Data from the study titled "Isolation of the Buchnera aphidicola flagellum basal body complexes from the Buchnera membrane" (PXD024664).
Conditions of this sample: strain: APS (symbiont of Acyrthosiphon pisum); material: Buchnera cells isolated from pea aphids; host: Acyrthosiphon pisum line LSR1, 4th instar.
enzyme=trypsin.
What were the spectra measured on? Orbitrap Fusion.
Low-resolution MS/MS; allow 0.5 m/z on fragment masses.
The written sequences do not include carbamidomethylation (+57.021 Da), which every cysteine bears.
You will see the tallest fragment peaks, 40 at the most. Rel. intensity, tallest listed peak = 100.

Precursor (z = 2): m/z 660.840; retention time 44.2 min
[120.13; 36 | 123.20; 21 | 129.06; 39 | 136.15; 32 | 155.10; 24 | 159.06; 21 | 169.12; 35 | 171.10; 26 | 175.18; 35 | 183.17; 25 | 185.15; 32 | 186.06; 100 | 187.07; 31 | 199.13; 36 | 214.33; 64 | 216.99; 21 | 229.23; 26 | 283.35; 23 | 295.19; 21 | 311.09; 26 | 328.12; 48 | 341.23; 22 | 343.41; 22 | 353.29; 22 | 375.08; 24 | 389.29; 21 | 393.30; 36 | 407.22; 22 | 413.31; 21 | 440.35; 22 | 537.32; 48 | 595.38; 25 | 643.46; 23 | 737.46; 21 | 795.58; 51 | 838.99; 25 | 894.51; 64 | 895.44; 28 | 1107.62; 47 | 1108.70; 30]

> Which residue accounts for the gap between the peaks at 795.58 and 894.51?
Observed 98.93, residue mass 99.07, matched to valine (V).

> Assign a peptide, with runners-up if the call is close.
NVNVVAEFLCR
Est. probability: 99%
Other contenders: n/a

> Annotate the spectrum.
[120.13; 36 imm F | 123.20; 21 unknown | 129.06; 39 unknown | 136.15; 32 unknown | 155.10; 24 unknown | 159.06; 21 unknown | 169.12; 35 unknown | 171.10; 26 unknown | 175.18; 35 y1 | 183.17; 25 unknown | 185.15; 32 unknown | 186.06; 100 a2 | 187.07; 31 unknown | 199.13; 36 unknown | 214.33; 64 b2 | 216.99; 21 unknown | 229.23; 26 unknown | 283.35; 23 unknown | 295.19; 21 unknown | 311.09; 26 b3-NH3 | 328.12; 48 b3 | 341.23; 22 unknown | 343.41; 22 unknown | 353.29; 22 unknown | 375.08; 24 unknown | 389.29; 21 y6-H2O++ | 393.30; 36 unknown | 407.22; 22 unknown | 413.31; 21 unknown | 440.35; 22 unknown | 537.32; 48 unknown | 595.38; 25 y4 | 643.46; 23 unknown | 737.46; 21 unknown | 795.58; 51 y6 | 838.99; 25 unknown | 894.51; 64 y7 | 895.44; 28 y7 iso1 | 1107.62; 47 y9 | 1108.70; 30 y9 iso1]

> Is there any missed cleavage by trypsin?
No, none.

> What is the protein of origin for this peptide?
Nicotinate phosphoribosyltransferase (pncB, P57442), residues 32 to 42.

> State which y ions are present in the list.
y1, y4, y6, y7 and y9.

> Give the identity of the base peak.
The ion a2 gives the peak at m/z 186.06; it corresponds to the first 2 residues (NV), charge 1+, minus CO.